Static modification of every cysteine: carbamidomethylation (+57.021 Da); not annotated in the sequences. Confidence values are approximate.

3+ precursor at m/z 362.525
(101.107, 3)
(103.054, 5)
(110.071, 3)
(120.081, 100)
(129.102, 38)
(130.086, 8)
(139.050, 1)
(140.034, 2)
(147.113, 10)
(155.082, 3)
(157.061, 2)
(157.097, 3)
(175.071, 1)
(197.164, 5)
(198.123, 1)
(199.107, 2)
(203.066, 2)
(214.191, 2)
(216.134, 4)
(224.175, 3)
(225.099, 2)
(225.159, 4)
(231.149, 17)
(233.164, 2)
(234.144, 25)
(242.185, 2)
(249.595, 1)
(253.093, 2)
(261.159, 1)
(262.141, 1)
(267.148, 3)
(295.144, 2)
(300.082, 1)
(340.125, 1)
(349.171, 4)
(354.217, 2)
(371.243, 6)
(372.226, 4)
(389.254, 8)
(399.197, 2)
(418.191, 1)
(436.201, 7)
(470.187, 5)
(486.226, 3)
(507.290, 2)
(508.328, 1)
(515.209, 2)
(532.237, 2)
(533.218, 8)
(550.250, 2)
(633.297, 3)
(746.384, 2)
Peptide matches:
  KIFFNSDSK (confidence 0.99)
PTMs: none | Intensity explained: 77% | Backbone bonds with an ion: 7 of 8 | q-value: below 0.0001 | Protein: Arginine deiminase (arcA, A0AA87TEY8) | Measured neutral mass: 1084.553 Da
Ion assignments: 101.107 is a1, 120.081 is immonium F, 129.102 is y1-H2O, 130.086 is y1-NH3, 147.113 is y1, 175.071 is int(SD-CO), 203.066 is int(SD), 214.191 is a2, 216.134 is y2-H2O, 224.175 is b2-H2O, 225.159 is b2-NH3, 233.164 is int(IF-CO), 234.144 is y2, 242.185 is b2, 261.159 is int(IF), 267.148 is int(FF-CO), 295.144 is int(FF), 349.171 is y3, 371.243 is b3-H2O, 372.226 is b3-NH3, 389.254 is b3, 418.191 is y4-H2O, 436.201 is y4, 532.237 is y5-H2O, 533.218 is y5-NH3, 550.250 is y5

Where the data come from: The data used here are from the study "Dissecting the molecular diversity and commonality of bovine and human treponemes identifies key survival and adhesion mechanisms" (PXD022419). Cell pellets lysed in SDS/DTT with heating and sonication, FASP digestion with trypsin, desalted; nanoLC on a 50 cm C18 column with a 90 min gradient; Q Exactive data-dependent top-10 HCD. Sample conditions: material: cell pellet. Digest: trypsin. Acquisition instrument: Q Exactive.